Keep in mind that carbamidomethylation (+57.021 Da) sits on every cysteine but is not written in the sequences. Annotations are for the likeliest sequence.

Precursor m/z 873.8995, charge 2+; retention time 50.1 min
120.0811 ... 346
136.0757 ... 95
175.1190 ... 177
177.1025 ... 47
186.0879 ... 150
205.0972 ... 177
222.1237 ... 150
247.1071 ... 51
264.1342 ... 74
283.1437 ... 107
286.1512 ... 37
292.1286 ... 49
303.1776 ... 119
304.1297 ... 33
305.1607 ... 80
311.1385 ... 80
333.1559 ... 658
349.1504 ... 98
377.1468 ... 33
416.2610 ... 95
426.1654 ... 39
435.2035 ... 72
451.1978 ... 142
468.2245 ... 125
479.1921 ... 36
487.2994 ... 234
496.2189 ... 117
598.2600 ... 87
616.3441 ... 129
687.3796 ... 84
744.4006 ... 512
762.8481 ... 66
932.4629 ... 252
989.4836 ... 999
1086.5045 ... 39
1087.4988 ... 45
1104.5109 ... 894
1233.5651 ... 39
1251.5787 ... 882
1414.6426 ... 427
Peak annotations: 120.08 (imm F) | 136.08 (imm Y) | 175.12 (y1) | 177.10 (a2) | 186.09 (int(GQ)) | 205.10 (b2) | 264.13 (int(QY-CO)) | 283.14 (int(YF-CO)) | 286.15 (y2-NH3) | 292.13 (int(QY)) | 303.18 (y2) | 305.16 (a3) | 311.14 (int(YF)) | 333.16 (b3) | 349.15 (int(GQY)) | 377.15 (int(FDGG)) | 416.26 (y3) | 426.17 (int(YFD)) | 468.22 (a4) | 479.19 (b4-NH3) | 487.30 (y4) | 496.22 (b4) | 616.34 (y5) | 687.38 (y6) | 744.40 (y7) | 762.85 (y14-H2O(2+)) | 932.46 (y9) | 989.48 (y10) | 1086.50 (y11-H2O) | 1087.50 (y11-H2O isotope) | 1104.51 (y11) | 1233.57 (y12-H2O) | 1251.58 (y12) | 1414.64 (y13)
First choice: FGQYFDGGMGAEALQR
Est. probability: 99%
Precursor error: +0.7 ppm
Share of listed intensity explained: 93%
Bonds covered: 13 of 15
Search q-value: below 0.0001
Protein: DNA-directed RNA polymerase subunit beta' (rpoC, Q0RRS9)
Species: Frankia alni
Order taken from the database: F1-G2, G8-M9

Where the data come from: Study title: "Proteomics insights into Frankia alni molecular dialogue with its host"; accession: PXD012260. The origin of the sample is Frankia alni ACN14a. The proteins had been digested by trypsin. Measured on Q Exactive.